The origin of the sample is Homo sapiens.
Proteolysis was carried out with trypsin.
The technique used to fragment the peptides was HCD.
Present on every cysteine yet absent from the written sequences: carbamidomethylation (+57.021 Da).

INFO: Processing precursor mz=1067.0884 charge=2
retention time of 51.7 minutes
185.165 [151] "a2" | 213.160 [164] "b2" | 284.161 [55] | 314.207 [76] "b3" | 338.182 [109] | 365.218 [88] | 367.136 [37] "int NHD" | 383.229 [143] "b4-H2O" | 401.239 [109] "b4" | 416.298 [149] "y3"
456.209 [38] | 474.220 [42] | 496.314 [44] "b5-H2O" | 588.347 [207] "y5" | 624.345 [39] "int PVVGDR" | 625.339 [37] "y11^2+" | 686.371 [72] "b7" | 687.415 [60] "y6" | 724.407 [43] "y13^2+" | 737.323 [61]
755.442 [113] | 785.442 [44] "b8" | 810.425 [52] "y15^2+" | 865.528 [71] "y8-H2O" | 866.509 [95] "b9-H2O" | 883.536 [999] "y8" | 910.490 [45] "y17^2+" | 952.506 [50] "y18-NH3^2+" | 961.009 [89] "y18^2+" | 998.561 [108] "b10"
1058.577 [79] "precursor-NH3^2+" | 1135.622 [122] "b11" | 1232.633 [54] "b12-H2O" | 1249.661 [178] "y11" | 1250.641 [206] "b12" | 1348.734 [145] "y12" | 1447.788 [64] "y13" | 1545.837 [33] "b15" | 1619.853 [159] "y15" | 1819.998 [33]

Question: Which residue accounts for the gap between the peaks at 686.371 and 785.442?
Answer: The spacing of 99.071 matches valine (V), whose residue mass is 99.068.

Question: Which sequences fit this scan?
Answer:
#1 LVTSIGDVVNHDPVVGDRLK: 0.99

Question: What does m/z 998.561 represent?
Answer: Peak at m/z 998.561, assigned b10: the first 10 residues (LVTSIGDVVN), charge 1+.

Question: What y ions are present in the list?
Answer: y3, y5, y6, y8, y11, y12, y13, y15, y17 and y18.